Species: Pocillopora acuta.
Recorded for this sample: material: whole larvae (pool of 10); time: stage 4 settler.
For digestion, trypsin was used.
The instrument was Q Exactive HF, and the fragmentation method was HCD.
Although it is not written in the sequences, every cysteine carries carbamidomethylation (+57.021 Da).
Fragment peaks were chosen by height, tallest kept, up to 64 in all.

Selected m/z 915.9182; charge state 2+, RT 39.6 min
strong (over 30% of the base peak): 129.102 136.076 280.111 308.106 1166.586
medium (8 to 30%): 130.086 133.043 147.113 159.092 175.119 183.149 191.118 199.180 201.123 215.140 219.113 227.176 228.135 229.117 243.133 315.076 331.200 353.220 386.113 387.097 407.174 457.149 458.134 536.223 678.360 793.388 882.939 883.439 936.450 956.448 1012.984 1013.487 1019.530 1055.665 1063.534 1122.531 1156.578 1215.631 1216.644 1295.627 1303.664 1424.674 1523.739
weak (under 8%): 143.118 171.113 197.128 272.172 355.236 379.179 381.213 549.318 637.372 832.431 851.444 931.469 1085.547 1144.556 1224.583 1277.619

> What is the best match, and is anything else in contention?
  CFVEEPIYDEFVQR | confident, 99%

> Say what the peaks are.
y9: 1166.586
a2: 280.111
b2: 308.106
imm. Y: 136.076
y11: 1424.674
b3: 407.174
y1: 175.119
y10: 1295.627
y5: 678.360
y7: 956.448
y12: 1523.739
internal VE-28: 201.123
y6: 793.388
b4: 536.223
internal VE: 229.117
a1: 133.043
internal VQ: 228.135
a3: 379.179
y10-18: 1277.619
y4: 549.318

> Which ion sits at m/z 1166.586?
m/z 1166.586 is labelled y9, which refers to the last 9 residues (PIYDEFVQR), charge 1+.